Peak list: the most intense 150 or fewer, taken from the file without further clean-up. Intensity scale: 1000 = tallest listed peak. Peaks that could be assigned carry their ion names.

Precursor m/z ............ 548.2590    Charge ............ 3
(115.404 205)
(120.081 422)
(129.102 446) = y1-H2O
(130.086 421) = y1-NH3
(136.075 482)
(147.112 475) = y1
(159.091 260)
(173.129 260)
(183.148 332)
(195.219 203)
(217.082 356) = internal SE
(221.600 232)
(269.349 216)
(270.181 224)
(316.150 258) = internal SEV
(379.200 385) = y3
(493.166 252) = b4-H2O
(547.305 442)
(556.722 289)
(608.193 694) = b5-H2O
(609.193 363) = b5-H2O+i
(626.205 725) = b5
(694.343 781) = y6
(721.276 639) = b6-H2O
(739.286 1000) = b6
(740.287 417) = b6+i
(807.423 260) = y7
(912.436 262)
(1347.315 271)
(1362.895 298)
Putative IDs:
#1 EEDHDLPLSEVMTK, 90%
Formula: C69H111N17O27S | Matched intensity: 63% | Bonds covered: 6 of 13 | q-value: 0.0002 | Protein match: Inosine-5'-monophosphate dehydrogenase (IMPDH2, A0A671YWZ2) | Observed mass: 1641.755 Da | Residues the ladder does not order: E1-D5, S9-V11, M12-T13

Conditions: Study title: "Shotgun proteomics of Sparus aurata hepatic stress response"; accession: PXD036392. Sample origin: Sparus aurata. Recorded for this sample: material: liver; trial: net handling; time: 45 days. Digest: trypsin. Run on Q Exactive.